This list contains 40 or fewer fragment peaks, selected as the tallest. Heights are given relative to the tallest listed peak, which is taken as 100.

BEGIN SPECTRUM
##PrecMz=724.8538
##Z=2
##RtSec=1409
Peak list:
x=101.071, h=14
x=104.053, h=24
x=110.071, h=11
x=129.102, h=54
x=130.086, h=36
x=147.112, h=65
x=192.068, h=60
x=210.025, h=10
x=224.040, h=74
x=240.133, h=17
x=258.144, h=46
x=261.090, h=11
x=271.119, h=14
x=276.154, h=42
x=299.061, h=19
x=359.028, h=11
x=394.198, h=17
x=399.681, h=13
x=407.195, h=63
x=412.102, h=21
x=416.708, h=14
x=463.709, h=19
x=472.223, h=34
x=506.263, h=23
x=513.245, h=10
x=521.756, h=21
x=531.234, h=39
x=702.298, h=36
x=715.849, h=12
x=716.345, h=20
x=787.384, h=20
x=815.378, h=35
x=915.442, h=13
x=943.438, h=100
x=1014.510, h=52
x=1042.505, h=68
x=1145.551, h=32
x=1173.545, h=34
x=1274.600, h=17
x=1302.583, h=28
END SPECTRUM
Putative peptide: MRQDGNLQVMEK (weak); MRQDGNIQVMEK (weak)
Precursor neutral mass: 1447.693 Da
Peak annotations for the first candidate:
147.11 → y1
276.15 → y2
407.20 → y3
506.26 → y4
531.23 → b4
702.30 → b6
815.38 → b7
943.44 → b8
472.22 → b8++
1042.51 → b9
521.76 → b9++
1173.55 → b10
1302.58 → b11
129.10 → y1-H2O
130.09 → y1-NH3
258.14 → y2-H2O
271.12 → b2-NH3
399.68 → b7-NH3++
463.71 → b8-NH3++
513.25 → b9-NH3++
787.38 → a7
915.44 → a8
1014.51 → a9
1145.55 → a10
1274.60 → a11
715.85 → parent-H2O++
261.09 → int(ME)
101.07 → Q immonium
104.05 → M immonium
716.35 → parent-H2O++ isotope

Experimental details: Cleavage enzyme: trypsin. The instrument in this experiment was Q Exactive HF.